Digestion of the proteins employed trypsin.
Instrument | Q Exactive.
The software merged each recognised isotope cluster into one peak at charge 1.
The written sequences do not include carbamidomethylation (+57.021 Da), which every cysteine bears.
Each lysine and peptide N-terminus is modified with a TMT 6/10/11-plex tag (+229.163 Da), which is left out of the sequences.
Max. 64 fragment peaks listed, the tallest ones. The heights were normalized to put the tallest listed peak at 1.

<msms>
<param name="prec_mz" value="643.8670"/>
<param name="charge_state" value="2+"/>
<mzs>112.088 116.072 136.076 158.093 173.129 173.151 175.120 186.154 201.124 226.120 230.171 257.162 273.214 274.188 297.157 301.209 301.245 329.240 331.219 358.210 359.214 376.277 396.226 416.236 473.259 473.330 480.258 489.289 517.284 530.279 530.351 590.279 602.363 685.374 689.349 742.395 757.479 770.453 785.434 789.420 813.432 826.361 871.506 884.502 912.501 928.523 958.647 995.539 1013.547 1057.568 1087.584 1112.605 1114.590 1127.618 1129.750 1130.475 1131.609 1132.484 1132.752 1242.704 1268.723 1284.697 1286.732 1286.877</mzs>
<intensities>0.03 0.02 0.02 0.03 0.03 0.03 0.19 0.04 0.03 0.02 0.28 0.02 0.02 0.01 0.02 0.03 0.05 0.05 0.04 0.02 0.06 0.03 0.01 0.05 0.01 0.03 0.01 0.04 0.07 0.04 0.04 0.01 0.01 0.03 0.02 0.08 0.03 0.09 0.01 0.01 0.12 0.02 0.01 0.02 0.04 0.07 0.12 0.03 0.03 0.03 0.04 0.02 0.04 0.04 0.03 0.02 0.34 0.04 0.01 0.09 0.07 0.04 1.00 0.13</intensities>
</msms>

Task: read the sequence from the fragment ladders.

The precursor appears at m/z 643.8670 with charge 2+; its neutral mass is 1285.719 Da.

y ladder, starting at 19.018 for water plus a proton, read from the C-terminus:
y1 175.120: +156.102 = R
y2 274.188: +99.068 = V
y? 602.363: +328.175 = a stretch of undetermined residues
y? 770.453: +168.090 = possibly A + P (order not shown)
y? 871.506: +101.053 = T
y? 928.523: +57.017 = G
Step from the last y ion to MH+: 358.20 = E with the terminal +229.16

Here is the b series, read from the N-terminus and starting from a proton (1.007):
b1 359.214: +358.207 = E with the terminal +229.16
b2 416.236: +57.022 = G
b3 517.284: +101.048 = T
b5 685.374: +168.090 = possibly A + P (order not shown)
b6 742.395: +57.021 = G
b7 813.432: +71.037 = A
b8 912.501: +99.069 = V
b9 1013.547: +101.046 = T
End of the b ladder to MH+ - H2O: 255.17 = possibly R + V (order not shown)

Sequence with mass gaps: EGT[168.090]GAVTVR.

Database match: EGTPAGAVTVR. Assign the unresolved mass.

- PA: calculated 168.090, observed 168.090
Total: 1285.719 Da calculated, 1285.719 Da from the precursor.

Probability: 99%
Labelled peaks: Imm-R-17 (112.088), y1-17 (158.093), y1 (175.120), PAG internal (226.120), intact tag (230.171), y2-17 (257.162), y2 (274.188), PAGA internal (297.157), a1 (331.219), y3-17 (358.210), b1 (359.214), PAGAV internal (396.226), b2 (416.236), a3 (489.289), b3 (517.284), y6 (602.363), b5 (685.374), b6 (742.395), y8 (770.453), a7 (785.434), b7 (813.432), y9 (871.506), a8 (884.502), b8 (912.501), y10 (928.523), b9-18 (995.539), b9 (1013.547), p (1286.732)